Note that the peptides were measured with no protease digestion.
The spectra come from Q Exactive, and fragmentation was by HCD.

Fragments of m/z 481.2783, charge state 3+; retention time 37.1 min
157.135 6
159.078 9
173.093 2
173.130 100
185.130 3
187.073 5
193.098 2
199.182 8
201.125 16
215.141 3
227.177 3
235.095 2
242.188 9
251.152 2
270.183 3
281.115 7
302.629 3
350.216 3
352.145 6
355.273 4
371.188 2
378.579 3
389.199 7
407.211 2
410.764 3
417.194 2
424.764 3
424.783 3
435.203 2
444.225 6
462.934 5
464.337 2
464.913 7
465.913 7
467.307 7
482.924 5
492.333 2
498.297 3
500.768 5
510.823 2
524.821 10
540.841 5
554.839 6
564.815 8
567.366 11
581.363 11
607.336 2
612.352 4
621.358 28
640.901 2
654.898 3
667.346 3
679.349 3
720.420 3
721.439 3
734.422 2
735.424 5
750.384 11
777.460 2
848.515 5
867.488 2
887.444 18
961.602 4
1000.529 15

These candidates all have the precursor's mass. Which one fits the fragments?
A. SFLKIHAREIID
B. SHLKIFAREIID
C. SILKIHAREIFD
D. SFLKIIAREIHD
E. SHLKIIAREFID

Choose C, SILKIHAREIFD. b and y ions with a match: 1 for A, 1 for B, 13 for C, 1 for D and 4 for E.

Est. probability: 99%
Annotated peaks: 281.115 y2, 679.349 y5, 750.384 y6, 887.444 y7, 444.225 y7 2+, 1000.529 y8, 500.768 y8 2+, 564.815 y9 2+, 621.358 y10 2+, 201.125 b2, 524.821 b9 2+, 581.363 b10 2+, 654.898 b11 2+, 612.352 y10-H2O 2+, 173.130 a2, 199.182 int(IL-CO), 227.177 int(IL), 242.188 int(LK), 251.152 int(IH), 355.273 int(ILK), 492.333 int(LKIH)